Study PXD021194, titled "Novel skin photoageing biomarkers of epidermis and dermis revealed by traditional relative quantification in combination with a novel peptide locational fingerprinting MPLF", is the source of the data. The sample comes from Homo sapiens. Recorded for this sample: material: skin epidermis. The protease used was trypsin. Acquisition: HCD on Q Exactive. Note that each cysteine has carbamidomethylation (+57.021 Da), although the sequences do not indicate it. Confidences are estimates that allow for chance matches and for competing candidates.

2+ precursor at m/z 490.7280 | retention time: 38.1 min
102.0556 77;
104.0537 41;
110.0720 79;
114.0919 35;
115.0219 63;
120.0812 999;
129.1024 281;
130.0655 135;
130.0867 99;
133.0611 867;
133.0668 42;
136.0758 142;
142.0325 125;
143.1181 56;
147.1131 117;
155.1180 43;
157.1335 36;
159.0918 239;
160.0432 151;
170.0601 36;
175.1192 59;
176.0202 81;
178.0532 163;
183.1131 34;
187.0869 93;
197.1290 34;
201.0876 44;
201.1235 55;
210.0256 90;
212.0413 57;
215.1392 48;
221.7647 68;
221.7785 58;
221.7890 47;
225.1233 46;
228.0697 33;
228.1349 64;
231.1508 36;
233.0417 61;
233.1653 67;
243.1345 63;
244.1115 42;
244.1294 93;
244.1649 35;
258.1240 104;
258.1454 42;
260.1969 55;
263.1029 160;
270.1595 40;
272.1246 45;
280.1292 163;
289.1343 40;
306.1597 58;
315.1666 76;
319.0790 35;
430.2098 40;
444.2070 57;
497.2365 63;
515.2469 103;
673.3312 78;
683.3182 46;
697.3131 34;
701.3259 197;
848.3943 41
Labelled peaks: y1 +N 133.0611; y2 +F 280.1292; b2 +KD 244.1294; b3 +A 315.1666; b4 +E 444.2070; b5 +A 515.2469; b5^2 258.1240; b6 +W 701.3259; b7 +F 848.3943; y2-NH3 263.1029; b5-H2O 497.2365; b6-H2O 683.3182; a6 673.3312; internal-AE 201.0876; internal-AEA 272.1246; imm(E) 102.0556; imm(F) 120.0812; imm(W) 159.0918
Match: KDAEAWFN
Estimated confidence: 0.99
Elemental formula: C45H61N11O14 | Calculated monoisotopic mass: 979.4399 Da | Precursor error: +1.5 ppm | Share of listed intensity explained: 52% | Measured neutral mass: 979.441 Da | Peptide ends: one end was not made by the enzyme | Order not shown by the fragments: K1-D2